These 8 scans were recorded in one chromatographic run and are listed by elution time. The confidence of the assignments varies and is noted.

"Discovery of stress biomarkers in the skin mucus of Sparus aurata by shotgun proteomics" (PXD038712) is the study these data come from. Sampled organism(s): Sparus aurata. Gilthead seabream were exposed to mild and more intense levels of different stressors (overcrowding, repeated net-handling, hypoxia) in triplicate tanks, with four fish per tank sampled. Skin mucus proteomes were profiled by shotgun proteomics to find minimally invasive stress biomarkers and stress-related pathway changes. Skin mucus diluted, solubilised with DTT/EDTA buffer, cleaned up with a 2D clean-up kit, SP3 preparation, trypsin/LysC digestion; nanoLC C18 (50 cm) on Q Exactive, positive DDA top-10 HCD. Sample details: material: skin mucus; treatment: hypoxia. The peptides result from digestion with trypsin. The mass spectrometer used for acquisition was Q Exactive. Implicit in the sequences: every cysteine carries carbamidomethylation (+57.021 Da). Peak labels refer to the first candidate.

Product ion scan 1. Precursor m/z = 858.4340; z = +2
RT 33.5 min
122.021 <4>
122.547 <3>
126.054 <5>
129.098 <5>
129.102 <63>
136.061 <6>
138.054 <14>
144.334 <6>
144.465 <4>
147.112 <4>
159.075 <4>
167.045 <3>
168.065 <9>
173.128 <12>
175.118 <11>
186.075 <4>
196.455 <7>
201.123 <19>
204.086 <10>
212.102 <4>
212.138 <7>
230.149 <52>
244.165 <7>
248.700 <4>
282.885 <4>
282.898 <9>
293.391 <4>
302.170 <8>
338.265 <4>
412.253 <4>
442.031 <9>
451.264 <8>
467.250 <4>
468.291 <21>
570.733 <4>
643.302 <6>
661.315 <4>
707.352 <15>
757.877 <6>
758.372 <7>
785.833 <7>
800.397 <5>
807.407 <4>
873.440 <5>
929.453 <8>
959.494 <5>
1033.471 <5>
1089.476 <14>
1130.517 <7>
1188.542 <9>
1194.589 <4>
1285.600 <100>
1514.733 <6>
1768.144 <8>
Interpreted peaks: none made
First choice: no reliable match

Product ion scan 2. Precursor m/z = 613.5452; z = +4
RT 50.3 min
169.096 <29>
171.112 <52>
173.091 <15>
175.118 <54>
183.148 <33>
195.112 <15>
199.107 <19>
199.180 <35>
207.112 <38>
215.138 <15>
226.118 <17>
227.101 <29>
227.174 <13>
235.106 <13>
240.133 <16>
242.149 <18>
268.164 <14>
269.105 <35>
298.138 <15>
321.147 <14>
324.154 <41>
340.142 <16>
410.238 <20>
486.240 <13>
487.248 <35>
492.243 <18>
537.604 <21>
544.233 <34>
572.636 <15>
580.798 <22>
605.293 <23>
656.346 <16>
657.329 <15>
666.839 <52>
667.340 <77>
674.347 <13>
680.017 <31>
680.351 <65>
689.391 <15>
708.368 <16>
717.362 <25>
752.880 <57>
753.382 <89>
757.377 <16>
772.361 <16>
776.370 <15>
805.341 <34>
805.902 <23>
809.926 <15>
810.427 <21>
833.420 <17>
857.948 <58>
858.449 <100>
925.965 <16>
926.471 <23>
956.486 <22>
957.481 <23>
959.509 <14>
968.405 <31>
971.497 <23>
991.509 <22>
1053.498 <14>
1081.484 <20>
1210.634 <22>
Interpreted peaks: 487.248: y4+ | 544.233: b5+ | 805.902: y14++ | 1210.634: y10+ | 537.604: y14+++ | 226.118: b2-NH3+ | 656.346: y11++ | 757.377: y13++ | 321.147: b6++
First choice: NKDDAPAEPSDTPELIRDPNEK
Confidence in the match: good, 90%

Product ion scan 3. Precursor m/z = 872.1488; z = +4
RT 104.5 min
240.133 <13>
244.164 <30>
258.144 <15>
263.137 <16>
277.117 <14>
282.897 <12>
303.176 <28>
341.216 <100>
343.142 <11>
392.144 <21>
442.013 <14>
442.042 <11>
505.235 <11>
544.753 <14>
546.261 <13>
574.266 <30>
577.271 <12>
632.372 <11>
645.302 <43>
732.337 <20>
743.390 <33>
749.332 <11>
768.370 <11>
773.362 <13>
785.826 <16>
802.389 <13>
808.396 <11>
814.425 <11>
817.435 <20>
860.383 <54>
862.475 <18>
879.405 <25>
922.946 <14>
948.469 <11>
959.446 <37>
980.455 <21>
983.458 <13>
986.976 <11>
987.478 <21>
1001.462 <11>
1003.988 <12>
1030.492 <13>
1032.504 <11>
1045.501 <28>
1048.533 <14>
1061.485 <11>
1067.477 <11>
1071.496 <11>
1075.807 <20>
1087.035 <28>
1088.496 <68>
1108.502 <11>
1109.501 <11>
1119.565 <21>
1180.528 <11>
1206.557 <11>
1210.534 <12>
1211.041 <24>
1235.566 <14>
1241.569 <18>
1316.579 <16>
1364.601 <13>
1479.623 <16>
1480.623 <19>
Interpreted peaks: none made
First choice: not identified

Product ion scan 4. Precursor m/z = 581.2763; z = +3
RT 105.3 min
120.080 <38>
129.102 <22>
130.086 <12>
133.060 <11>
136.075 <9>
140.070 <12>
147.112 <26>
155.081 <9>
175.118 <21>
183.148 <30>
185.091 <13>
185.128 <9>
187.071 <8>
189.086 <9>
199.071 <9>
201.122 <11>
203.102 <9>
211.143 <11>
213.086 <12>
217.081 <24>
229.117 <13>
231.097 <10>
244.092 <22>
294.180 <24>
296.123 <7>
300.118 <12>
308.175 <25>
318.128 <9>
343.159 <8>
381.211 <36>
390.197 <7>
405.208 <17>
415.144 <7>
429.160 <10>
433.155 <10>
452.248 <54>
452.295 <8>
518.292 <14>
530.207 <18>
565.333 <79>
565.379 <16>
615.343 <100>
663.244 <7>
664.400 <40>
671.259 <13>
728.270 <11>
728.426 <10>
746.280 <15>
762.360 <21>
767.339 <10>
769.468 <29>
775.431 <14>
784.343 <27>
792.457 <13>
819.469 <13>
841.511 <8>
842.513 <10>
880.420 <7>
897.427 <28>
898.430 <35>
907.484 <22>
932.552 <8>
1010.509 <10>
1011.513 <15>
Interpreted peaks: none made
First choice: none found
Seems to contain ions of: TESHTDLILLPITER, charge 3, m/z 579.98; its peaks: 175.118: y1+ | 231.097: b2+ | 318.128: b3+ | 405.208: y3+ | 518.292: y4+ | 615.343: y5+ | 671.259: b6+ | 728.426: y6+ | 784.343: b7+ | 841.511: y7+ | 897.427: b8+ | 1010.509: b9+

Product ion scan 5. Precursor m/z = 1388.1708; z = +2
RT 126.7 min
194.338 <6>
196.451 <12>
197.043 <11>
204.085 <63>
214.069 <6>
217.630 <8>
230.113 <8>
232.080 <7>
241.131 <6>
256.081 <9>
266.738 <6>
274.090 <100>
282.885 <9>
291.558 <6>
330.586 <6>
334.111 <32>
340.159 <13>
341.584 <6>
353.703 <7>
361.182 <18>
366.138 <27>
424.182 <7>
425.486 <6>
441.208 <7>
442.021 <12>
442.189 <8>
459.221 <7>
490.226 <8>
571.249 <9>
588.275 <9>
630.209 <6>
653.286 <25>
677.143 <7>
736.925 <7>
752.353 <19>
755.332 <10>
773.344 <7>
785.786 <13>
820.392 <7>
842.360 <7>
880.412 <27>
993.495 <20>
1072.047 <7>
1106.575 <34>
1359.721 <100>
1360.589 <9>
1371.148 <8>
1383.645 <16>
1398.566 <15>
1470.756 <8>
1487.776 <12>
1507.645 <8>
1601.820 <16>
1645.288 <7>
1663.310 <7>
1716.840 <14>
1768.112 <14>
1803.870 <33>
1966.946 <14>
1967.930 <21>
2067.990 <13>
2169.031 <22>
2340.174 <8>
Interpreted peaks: none made
First choice: no peptide assigned

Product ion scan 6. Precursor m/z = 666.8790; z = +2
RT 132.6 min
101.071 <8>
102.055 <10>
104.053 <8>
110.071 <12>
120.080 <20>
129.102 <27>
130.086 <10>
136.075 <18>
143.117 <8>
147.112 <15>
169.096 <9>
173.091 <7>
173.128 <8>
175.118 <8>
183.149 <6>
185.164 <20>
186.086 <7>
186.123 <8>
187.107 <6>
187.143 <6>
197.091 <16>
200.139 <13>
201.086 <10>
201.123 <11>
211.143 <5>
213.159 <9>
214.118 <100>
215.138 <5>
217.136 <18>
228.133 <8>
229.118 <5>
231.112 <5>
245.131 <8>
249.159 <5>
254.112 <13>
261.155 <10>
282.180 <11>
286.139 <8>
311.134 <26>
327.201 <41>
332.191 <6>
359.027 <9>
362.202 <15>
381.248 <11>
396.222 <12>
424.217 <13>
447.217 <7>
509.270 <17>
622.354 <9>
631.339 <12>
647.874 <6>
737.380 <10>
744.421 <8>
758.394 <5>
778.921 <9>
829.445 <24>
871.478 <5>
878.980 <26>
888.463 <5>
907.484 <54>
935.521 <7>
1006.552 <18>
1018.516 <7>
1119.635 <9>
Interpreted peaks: none made
First choice: no confident match

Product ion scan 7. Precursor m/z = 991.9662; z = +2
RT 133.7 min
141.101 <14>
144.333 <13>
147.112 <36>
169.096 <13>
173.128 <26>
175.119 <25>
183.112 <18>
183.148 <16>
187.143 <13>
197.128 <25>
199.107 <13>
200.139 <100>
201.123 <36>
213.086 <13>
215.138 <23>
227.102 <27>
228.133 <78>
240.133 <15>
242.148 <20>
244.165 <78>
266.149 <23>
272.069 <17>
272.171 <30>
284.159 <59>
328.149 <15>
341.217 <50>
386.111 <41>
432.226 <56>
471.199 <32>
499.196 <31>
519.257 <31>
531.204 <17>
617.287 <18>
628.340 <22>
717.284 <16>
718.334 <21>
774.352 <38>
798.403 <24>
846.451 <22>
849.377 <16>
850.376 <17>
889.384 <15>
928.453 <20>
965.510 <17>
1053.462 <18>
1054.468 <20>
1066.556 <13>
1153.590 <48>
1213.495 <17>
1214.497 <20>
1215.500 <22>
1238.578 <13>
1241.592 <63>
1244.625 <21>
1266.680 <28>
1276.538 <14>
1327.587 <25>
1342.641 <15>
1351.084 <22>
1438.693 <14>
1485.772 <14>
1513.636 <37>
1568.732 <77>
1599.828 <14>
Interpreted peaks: none made
First choice: no reliable match
Seems to contain ions of: NLLQGELCGFMTGSNDPK, charge 2, m/z 990.96; its peaks: 147.112: y1+ | 228.133: b2+ | 244.165: y2+ | 341.217: b3+ | 617.287: y6+ | 718.334: y7+ | 849.377: y8+ | 928.453: b8+ | 1053.462: y10+ | 1213.495: y11+

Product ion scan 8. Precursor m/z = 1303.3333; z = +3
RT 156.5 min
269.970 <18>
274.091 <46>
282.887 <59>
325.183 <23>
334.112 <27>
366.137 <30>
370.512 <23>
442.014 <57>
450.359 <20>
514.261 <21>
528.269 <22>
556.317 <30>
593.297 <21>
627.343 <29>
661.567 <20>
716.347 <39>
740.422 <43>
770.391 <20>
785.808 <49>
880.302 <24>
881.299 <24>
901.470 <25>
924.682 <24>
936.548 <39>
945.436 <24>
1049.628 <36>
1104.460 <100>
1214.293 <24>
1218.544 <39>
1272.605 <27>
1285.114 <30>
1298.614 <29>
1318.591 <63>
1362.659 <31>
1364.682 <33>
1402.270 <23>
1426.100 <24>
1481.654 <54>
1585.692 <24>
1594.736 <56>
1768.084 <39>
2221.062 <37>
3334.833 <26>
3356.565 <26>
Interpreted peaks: none made
First choice: not identified
Seems to contain ions of: SVNNVLLLTIMNPIYPITTDVLYTICNNCGPVQR, charge 3, m/z 1302.67; its peaks: 514.261: b5+ | 556.317: y5+ | 627.343: b6+ | 716.347: y6+ | 1318.591: y11+ | 1481.654: y12+ | 2221.062: y19+